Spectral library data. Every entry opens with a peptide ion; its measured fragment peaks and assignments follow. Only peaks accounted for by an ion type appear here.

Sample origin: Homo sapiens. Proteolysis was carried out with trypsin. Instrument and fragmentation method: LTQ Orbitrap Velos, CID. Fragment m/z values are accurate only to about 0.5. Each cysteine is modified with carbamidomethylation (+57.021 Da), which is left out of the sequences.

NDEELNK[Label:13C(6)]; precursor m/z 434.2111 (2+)
	mz: 202.1, int: 314 a2
	mz: 212.2, int: 231 b2-H2O
	mz: 230.1, int: 1557 b2
	mz: 267.3, int: 602 y2
	mz: 342.2, int: 201 b3-NH3
	mz: 380.5, int: 741 y3
	mz: 381.5, int: 138 y3 M+1
	mz: 425.7, int: 9999 parent-H2O^2
	mz: 471.3, int: 220 b4-NH3
	mz: 488.3, int: 283 b4
	mz: 509.4, int: 1025 y4
	mz: 584.4, int: 250 b5-NH3
	mz: 601.3, int: 468 b5
	mz: 602.4, int: 200 b5 M+1
	mz: 620.5, int: 864 y5-H2O
	mz: 638.5, int: 3911 y5
	mz: 639.4, int: 808 y5 M+1
	mz: 698.4, int: 210 b6-NH3
	mz: 715.3, int: 459 b6
	mz: 753.5, int: 602 y6
	mz: 754.5, int: 145 y6 M+1
Match probability: 0.99

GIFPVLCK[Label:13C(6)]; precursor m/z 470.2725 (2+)
	mz: 143.4, int: 402 a2
	mz: 171.4, int: 584 b2
	mz: 385.6, int: 9999 y6^2
	mz: 622.6, int: 7079 y5
	mz: 623.5, int: 1432 y5 M+1
	mz: 769.6, int: 3835 y6
	mz: 770.6, int: 1633 y6 M+1
	mz: 787.6, int: 551 b7
	mz: 788.6, int: 266 b7 M+1
Match probability: 0.85